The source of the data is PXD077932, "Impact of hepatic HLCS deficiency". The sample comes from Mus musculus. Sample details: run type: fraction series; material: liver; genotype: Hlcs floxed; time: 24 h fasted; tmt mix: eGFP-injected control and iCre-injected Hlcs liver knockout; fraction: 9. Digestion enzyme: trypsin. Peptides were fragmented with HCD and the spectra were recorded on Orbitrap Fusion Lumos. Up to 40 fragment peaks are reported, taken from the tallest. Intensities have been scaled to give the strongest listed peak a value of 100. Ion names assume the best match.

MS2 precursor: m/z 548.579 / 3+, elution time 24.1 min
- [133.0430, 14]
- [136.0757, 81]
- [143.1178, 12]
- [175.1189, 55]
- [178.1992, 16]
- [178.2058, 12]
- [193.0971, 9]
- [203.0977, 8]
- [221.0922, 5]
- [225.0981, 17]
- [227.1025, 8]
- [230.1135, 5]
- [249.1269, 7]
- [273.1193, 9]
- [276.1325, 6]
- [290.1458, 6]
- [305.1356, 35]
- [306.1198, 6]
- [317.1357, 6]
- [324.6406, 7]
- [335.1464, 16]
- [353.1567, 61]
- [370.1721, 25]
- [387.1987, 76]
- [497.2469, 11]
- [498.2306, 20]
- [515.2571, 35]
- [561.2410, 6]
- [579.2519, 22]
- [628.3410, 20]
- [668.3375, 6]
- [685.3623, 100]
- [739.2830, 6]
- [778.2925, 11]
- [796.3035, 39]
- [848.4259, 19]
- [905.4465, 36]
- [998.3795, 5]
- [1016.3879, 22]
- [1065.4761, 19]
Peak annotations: 175.1189 y1 +R | 290.1458 y2 +D | 387.1987 y3 +P | 515.2571 y4 +Q | 628.3410 y5 +L | 685.3623 y6 +G | 848.4259 y7 +Y | 905.4465 y8 +G | 1065.4761 y9 +C(cam) | 225.0981 b2 +HS | 353.1567 b3 +Q | 579.2519 b5 +PE | 739.2830 b6 +C(cam) | 796.3035 b7 +G | 1016.3879 b9 +YG | 273.1193 y2-NH3 | 370.1721 y3-NH3 | 497.2469 y4-H2O | 498.2306 y4-NH3 | 249.1269 y4-H2O(2+) | 668.3375 y6-NH3 | 335.1464 b3-H2O | 561.2410 b5-H2O | 778.2925 b7-H2O | 998.3795 b9-H2O | 193.0971 internal-GY-CO | 221.0922 internal-GY | 227.1025 internal-PE | 133.0430 immonium C(cam) | 136.0757 immonium Y
Suggested sequence: HSQPEC(cam)GYGLQPDR
Reliability: 0.99
Other contenders: none close
Modifications: carbamidomethylation on C6 | Formula: C68H102N22O24S | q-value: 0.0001 | Source protein: Glycerophosphocholine phosphodiesterase GPCPD1 (Gpcpd1, Q8C0L9) | Location: 203-216 | Residues the ladder does not order: H1-S2, P4-E5